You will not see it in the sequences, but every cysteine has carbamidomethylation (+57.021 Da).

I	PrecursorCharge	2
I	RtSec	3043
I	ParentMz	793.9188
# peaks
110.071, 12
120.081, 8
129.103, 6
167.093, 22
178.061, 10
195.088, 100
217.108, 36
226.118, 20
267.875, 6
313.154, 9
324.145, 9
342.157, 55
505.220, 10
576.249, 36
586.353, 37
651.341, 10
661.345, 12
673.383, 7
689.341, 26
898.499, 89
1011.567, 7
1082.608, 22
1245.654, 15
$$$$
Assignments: 110.07: imm H, 120.08: imm F, 129.10: y1-H2O, 167.09: a2, 195.09: b2, 226.12: internal-PQ, 324.15: b3-H2O, 342.16: b3, 505.22: b4, 576.25: b5, 586.35: y5, 651.34: internal-PQSPQI, 661.35: b12-H2O++, 673.38: y6, 689.34: b6, 898.50: y8, 1011.57: y9, 1082.61: y10
Top hit: GHFYALPQSPQITK - 99%
Elemental formula: C74H111N19O20; Monoisotopic mass: 1585.8253 Da; Explained intensity: 86%; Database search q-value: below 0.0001; Neutral mass: 1585.823 Da; Stretches of unproven order: G1-H2, P7-Q8, P10-K14

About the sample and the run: The sample was prepared from Streptococcus mutans serotype C. Conditions of this sample: material: cytoplasmic membrane; medium: Terleckyj defined medium; genotype: srtA deletion. The digesting enzyme was trypsin. Spectra from Q Exactive HF.